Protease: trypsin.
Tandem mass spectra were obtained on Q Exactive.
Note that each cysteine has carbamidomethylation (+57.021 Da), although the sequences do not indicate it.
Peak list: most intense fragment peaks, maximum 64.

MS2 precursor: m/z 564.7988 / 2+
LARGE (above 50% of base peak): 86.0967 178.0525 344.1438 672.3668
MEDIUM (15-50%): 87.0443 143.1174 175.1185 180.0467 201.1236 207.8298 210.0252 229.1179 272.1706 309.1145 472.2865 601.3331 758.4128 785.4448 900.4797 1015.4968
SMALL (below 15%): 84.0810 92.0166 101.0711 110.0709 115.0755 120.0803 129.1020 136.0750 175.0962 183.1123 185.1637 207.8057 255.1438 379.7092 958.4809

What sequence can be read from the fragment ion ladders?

The precursor has m/z 564.7988 and charge 2+, which gives a neutral mass of 1127.583 Da.

y-ion ladder, read starting at the C-terminus, from H2O plus a proton (19.018):
y1 175.1185: +156.1007 = R
y2 272.1706: +97.0521 = P
y4 472.2865: +200.1159 = a mass that would fit L/I + S, or T + V
y5 601.3331: +129.0466 = E
y6 672.3668: +71.0337 = A
y7 785.4448: +113.0780 = L/I
y8 900.4797: +115.0349 = D
y9 1015.4968: +115.0171 = D
Going from the last y ion to the whole peptide (MH+): 113.09 = L/I

For the b series, read from the N-terminus and start from a proton (1.007):
b2 229.1179: +228.1106 = a mass that would fit D + L/I, or E + V, or M + P
b3 344.1438: +115.0259 = D

From these steps alone: LDDLAE(200.1159 Da)PR. I and L are not distinguished.

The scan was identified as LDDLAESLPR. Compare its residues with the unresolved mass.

SL weighs 200.116, for the gap of 200.1159.
Its calculated mass is 1127.582 Da, and the precursor gives 1127.583.

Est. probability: 99%
Assigned peaks: 175.1185 y1 +R, 272.1706 y2 +P, 472.2865 y4 +SL, 601.3331 y5 +E, 672.3668 y6 +A, 785.4448 y7 +L, 900.4797 y8 +D, 1015.4968 y9 +D, 229.1179 b2 +LD, 344.1438 b3 +D, 255.1438 y2-NH3, 201.1236 a2, 86.0967 L/I immonium